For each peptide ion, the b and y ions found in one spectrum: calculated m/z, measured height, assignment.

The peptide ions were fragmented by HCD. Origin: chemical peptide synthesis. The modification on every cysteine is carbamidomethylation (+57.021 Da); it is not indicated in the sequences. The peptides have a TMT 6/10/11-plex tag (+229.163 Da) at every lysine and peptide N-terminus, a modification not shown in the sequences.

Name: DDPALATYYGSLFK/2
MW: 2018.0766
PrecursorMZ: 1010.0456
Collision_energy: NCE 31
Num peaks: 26
345.197 12 b1
376.276 15 y1
460.224 100 b2
523.344 13 y2
557.277 2 b3
628.314 9 b4
636.428 5 y3
723.460 4 y4
741.398 15 b5
780.482 13 y5
812.435 14 b6
913.483 7 b7
943.545 12 y6
1076.546 6 b8
1106.608 8 y7
1207.656 14 y8
1239.609 5 b9
1278.693 13 y9
1296.631 2 b10
1383.663 3 b11
1391.777 5 y10
1462.814 1 y11
1496.747 3 b12
1559.867 45 y12
1643.815 3 b13
1674.894 5 y13

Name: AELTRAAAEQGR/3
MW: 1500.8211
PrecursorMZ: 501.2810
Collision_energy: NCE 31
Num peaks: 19
175.119 19 y1
301.207 8 b1
360.199 55 y3
400.745 50 b5++
430.250 43 b2
436.264 10 b6++
471.782 10 b7++
489.242 17 y4
507.301 33 b8++
536.797 66 y10++
543.334 29 b3
560.279 38 y5
571.822 100 b9++
601.318 12 y11++
631.316 32 y6
635.851 46 b10++
644.382 11 b4
664.362 53 b11++
702.353 59 y7

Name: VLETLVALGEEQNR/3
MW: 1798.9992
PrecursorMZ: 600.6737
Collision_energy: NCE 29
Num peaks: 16
175.119 2 y1
289.162 3 y2
417.220 6 y3
423.209 9 y7++
458.728 3 y8++
546.263 12 y4
571.365 5 b3
672.413 27 b4
675.306 18 y5
732.327 100 y6
785.497 68 b5
845.411 29 y7
884.565 19 b6
916.448 29 y8
955.603 36 b7
1015.517 6 y9

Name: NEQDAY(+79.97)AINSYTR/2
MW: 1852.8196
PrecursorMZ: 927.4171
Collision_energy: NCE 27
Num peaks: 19
175.119 32 y1
276.167 20 y2
344.213 28 b1
439.230 14 y3
473.256 50 b2
526.262 22 y4
601.314 27 b3
640.305 23 y5
716.341 100 b4
753.389 9 y6
787.378 14 b5
1030.408 17 b6
1067.456 9 y8
1101.445 16 b7
1138.493 77 y9
1214.529 19 b8
1253.520 14 y10
1328.572 14 b9
1510.621 8 y12

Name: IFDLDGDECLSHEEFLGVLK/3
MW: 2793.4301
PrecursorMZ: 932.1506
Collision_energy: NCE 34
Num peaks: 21
343.254 31 b1
376.276 56 y1
489.360 52 y2
588.428 30 y3
605.350 46 b3
645.450 100 y4
650.877 11 y9++
718.434 22 b4
758.534 55 y5
816.382 11 b12++
833.461 40 b5
880.904 51 b13++
905.602 32 y6
945.425 70 b14++
1018.959 30 b15++
1034.645 59 y7
1075.501 8 b16++
1134.552 36 b8
1163.687 41 y8
1294.582 21 b9
1300.746 8 y9

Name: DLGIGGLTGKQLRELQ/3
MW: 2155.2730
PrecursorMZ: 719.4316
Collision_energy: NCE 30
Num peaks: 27
147.076 39 y1
260.160 16 y2
345.197 100 b1
389.203 1 y3
458.281 32 b2
515.303 32 b3
545.304 11 y4
572.356 5 y7++
600.867 21 y8++
628.387 29 b4
651.391 20 y9++
658.388 8 y5
685.408 12 b5
685.924 31 b10++
707.933 4 y10++
742.430 24 b6
749.953 24 b11++
764.954 29 y12++
786.447 7 y6
806.495 15 b12++
821.496 9 y13++
850.007 31 y14++
906.549 40 y15++
949.067 4 b14++
956.561 4 b8
1005.609 9 b15++
1200.726 3 y8

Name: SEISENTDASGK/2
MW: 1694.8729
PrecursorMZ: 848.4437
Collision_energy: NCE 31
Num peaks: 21
317.202 16 b1
376.276 10 y1
433.297 20 y2
446.245 48 b2
520.329 24 y3
559.329 45 b3
591.366 100 y4
646.361 21 b4
706.393 18 y5
775.404 35 b5
807.441 21 y6
889.446 22 b6
921.484 39 y7
990.494 12 b7
1050.526 18 y8
1105.521 83 b8
1137.558 63 y9
1176.558 16 b9
1250.643 22 y10
1263.590 12 b10
1320.612 5 b11

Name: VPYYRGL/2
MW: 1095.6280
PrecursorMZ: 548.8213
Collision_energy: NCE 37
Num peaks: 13
132.102 6 y1
189.123 10 y2
329.239 96 b1
345.224 4 y3
384.706 3 y6++
426.291 4 b2
454.763 20 b5++
483.274 2 b6++
508.288 5 y4
589.355 36 b3
671.351 4 y5
752.418 14 b4
768.404 100 y6

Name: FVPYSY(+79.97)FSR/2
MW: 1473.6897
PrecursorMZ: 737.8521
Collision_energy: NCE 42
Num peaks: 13
175.119 31 y1
262.151 10 y2
377.239 100 b1
409.219 6 y3
476.307 52 b2
573.360 2 b3
652.249 2 y4
736.423 7 b4
739.281 5 y5
823.455 5 b5
902.344 4 y6
999.397 21 y7
1098.466 4 y8

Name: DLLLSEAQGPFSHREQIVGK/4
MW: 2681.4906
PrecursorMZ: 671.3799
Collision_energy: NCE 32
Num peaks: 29
376.276 14 y1
433.297 24 y2
458.281 10 b2
509.626 17 y11+++
528.633 28 y12+++
529.830 10 y7++
532.366 21 y3
571.365 52 b3
594.999 10 y14+++
598.359 14 y8++
638.013 7 y15+++
641.875 21 y9++
645.450 3 y4
667.023 3 y16+++
680.023 10 b16+++
684.449 79 b4
715.409 10 y10++
717.718 3 b17+++
763.936 76 y11++
771.481 21 b5
792.446 100 y12++
856.476 28 y13++
891.994 14 y14++
900.524 21 b6
902.551 3 y6
971.561 17 b7
1000.032 3 y16++
1099.620 3 b8
1156.641 3 b9

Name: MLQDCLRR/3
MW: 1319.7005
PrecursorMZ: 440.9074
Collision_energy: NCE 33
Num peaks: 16
175.119 34 y1
222.656 3 y3++
302.671 100 y4++
331.220 1 y2
360.185 3 y5++
361.211 26 b1
424.214 2 y6++
444.304 2 y3
474.295 31 b2
480.756 9 y7++
573.802 15 b7++
602.353 9 b3
604.335 4 y4
717.380 31 b4
877.411 2 b5
990.495 1 b6

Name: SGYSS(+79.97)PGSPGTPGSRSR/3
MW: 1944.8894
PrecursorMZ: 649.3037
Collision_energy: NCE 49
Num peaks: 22
175.119 31 y1
253.146 1 y4++
262.151 18 y2
281.656 1 y5++
317.202 27 b1
330.183 39 y6++
374.224 91 b2
380.707 6 y7++
409.217 3 y8++
418.252 2 y3
457.744 23 y9++
501.260 4 y10++
505.284 2 y4
529.771 1 y11++
537.287 100 b3
562.306 5 y5
578.297 7 y12++
624.319 22 b4
659.358 19 y6
760.406 3 y7
817.427 6 y8
914.480 4 y9

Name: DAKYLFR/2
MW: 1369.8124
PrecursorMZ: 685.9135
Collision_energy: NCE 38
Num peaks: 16
175.119 59 y1
322.187 8 y2
345.197 24 b1
416.234 5 b2
435.271 6 y3
468.781 16 b4++
478.300 2 y5++
513.819 100 y6++
525.323 27 b5++
598.335 11 y4
598.858 21 b6++
773.492 9 b3
936.555 8 b4
955.593 2 y5
1026.630 18 y6
1049.640 7 b5